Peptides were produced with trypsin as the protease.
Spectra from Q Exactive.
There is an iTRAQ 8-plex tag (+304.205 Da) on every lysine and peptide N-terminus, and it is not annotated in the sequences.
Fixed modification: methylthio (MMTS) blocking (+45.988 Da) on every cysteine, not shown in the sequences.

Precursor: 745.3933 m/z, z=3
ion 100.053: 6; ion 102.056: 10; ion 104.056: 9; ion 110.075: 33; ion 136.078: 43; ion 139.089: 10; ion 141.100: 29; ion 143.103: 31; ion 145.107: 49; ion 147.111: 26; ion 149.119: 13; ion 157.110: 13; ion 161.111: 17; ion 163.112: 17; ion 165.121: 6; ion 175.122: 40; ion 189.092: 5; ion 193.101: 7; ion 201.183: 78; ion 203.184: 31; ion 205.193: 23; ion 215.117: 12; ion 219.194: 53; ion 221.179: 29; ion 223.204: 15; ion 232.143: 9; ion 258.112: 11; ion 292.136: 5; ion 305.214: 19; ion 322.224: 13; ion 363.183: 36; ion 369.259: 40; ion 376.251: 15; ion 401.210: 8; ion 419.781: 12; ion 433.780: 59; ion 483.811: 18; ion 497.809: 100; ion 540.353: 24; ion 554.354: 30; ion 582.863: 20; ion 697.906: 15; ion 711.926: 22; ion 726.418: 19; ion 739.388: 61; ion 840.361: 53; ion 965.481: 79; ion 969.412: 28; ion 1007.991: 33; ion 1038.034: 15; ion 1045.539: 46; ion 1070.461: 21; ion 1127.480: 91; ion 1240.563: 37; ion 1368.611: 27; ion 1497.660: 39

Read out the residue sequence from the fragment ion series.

A precursor at m/z 745.3933 with charge 3+ means a neutral mass of 2233.158 Da.

Start at 19.018 (water plus a proton) and follow the y series from the C-terminus:
y1 175.122: +156.104 = R
y2 232.143: +57.021 = G
y3 363.183: +131.040 = M
y? 840.361: +477.178 = an unassigned stretch
y? 969.412: +129.051 = E
y? 1070.461: +101.049 = T
y? 1127.480: +57.019 = G
y? 1240.563: +113.083 = L/I
y? 1368.611: +128.048 = Q
y? 1497.660: +129.049 = E
Step from the final y ion to the whole peptide (MH+): 736.51 = K(+304.21) with the terminal +304.21

Sequence with mass gaps: KEQLGTE(477.178 Da)MGR. L = Leu or Ile.

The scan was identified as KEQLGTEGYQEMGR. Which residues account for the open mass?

Gap 477.178 -> GYQE (477.186)
The peptide's calculated mass is 2233.162 Da.

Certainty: 99%
Annotation:
- 175.122: y1+
- 232.143: y2+
- 363.183: y3+
- 840.361: y7+
- 969.412: y8+
- 1070.461: y9+
- 1127.480: y10+
- 1240.563: y11+
- 1368.611: y12+
- 1497.660: y13+
- 369.259: b1++
- 433.780: b2++
- 497.809: b3++
- 554.354: b4++
- 582.863: b5++
- 697.906: b7++
- 726.418: b8++
- 157.110: y1-H2O+
- 215.117: y2-NH3+
- 739.388: precursor-H2O+++
- 102.056: immonium E
- 136.078: immonium Y
- 305.214: whole tag